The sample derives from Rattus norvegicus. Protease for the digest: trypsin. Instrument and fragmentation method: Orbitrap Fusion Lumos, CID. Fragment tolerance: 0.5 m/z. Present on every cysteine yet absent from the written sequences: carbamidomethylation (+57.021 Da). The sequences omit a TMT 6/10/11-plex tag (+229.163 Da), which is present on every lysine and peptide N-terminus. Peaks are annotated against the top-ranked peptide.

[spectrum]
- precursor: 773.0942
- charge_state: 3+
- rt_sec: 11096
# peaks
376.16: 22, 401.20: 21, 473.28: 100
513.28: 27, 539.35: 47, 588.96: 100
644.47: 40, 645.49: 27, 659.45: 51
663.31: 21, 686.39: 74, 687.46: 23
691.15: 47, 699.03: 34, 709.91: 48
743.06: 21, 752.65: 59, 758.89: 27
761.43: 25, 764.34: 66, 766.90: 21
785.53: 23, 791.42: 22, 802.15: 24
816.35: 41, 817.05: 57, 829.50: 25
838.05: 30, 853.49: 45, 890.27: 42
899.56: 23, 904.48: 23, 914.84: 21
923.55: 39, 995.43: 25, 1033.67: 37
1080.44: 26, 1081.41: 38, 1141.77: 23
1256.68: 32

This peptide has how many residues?
13 residues long.

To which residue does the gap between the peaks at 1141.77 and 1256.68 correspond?
The spacing of 114.91 matches aspartate (D), whose residue mass is 115.03.

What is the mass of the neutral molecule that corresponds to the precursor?
The m/z less the proton mass (1.00728), all multiplied by 3, is 2316.261 Da.

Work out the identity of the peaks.
376.16 is y1 +K, 539.35 is y2 +Y, 686.39 is y3 +F, 785.53 is y4 +V, 899.56 is y5 +N, 1141.77 is y7 +LE, 1256.68 is y8 +D, 758.89 is y10^2 +ME, 995.43 is y12^2 +KD, 401.20 is b3^2 +VKD, 588.96 is b6^2 +MED, 709.91 is b8^2 +LE, 766.90 is b9^2 +N, 890.27 is b11^2 +VF, 904.48 is a4, 816.35 is y11^2 or b10^2, 687.46 is y3 iso1

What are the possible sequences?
{"VKDMEDLENVFYK": 0.99}

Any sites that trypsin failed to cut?
1, C-terminal to K2.

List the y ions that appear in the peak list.
y1, y2, y3, y4, y5, y7, y8, y10 and y12.